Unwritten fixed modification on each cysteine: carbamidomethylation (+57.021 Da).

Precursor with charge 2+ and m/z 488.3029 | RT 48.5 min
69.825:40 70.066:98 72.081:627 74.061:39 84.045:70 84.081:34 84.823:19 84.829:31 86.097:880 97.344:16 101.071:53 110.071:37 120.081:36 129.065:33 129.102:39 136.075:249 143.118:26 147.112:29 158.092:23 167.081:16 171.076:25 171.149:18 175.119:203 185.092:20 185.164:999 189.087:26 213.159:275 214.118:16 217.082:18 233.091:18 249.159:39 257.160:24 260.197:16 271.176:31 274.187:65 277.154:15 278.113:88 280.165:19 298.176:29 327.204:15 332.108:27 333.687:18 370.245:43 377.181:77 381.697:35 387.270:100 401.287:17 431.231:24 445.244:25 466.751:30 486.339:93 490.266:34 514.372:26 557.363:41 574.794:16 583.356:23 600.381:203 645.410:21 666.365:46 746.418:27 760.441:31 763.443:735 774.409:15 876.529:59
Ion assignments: 175.12 -> y1 +R, 274.19 -> y2 +V, 387.27 -> y3 +L, 486.34 -> y4 +V, 600.38 -> y5 +N, 763.44 -> y6 +Y, 876.53 -> y7 +I, 213.16 -> b2 +VI, 490.27 -> b4 +YN, 158.09 -> y1-NH3, 257.16 -> y2-NH3, 370.25 -> y3-NH3, 583.36 -> y5-NH3, 746.42 -> y6-NH3, 185.16 -> a2, 214.12 -> int. NV, 249.16 -> int. IY-CO, 277.15 -> int. IY, 278.11 -> int. YN, 327.20 -> int. NVL, 377.18 -> int. YNV, 72.08 -> imm V, 86.10 -> imm L/I, 136.08 -> imm Y
Shortlist:
#1 VIYNVLVR	99%
PTMs: none; Chemical formula: C46H78N12O11; Mass error: -0.1 ppm; Bond coverage: 7 of 7; Precursor neutral mass: 974.591 Da; Order not shown by the fragments: none

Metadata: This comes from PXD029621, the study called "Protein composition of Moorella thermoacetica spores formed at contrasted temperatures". Source species: Moorella thermoacetica ATCC 39073. Spores lysed by bead beating, proteins given a short SDS-PAGE migration and in-gel trypsin digestion; nanoLC C18 75-min gradient on a Q Exactive Plus, data-dependent HCD, label-free spectral counting. The sample: strain: ATCC 39073; material: spores; treatment: sporulation at 55 °C; medium: meat liver agar; extract: total spore protein extract. Proteins were proteolysed with trypsin. Acquisition details: instrument Exactive Plus, fragmentation HCD.